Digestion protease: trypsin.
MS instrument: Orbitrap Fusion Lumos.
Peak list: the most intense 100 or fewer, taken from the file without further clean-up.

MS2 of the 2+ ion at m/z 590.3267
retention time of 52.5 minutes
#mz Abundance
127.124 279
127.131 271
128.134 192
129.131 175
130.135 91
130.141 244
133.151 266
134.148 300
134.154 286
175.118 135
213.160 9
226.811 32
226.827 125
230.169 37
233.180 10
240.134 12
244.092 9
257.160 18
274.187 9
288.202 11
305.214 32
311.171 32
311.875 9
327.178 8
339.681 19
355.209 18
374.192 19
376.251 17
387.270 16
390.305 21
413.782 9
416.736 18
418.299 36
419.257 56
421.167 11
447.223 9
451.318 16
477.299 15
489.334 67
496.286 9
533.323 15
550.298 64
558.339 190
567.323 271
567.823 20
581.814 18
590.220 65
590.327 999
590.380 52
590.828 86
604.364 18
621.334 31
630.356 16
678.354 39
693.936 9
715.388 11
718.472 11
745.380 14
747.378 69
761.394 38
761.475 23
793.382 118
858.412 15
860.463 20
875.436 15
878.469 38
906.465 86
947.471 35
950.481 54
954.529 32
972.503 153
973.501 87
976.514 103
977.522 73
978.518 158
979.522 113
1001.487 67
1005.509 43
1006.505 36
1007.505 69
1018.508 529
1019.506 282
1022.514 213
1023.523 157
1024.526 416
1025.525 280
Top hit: [+304.2071]-NMAGS[+27.9949]LVR (90%)
PTMs: a TMTpro tag on the N-terminus and formylation on S5
Molecular formula: C43[13C]7H87N13[15N]2O15S
Calculated mass: 1178.6402 Da
Neutral mass: 1178.639 Da
Fragment matches: y1+ (175.118); y2+ (274.187); y3+ (387.270); y6+ (630.356); y7+ (761.394); b1+ (419.257); b2+ (550.298); b3+ (621.334); b4+ (678.354); b5+ (793.382); b6+ (906.465); y2-NH3+ (257.160); a6+ (878.469); precursor-NH3++ (581.814); precursor++ (590.327); intact tag (305.214); reporter ion (127.124); reporter ion (127.131); reporter ion (128.134); reporter ion (129.131); reporter ion (130.135); reporter ion (130.141); reporter ion (133.151); reporter ion (134.148); reporter ion (134.154); precursor++ iso1 (590.828)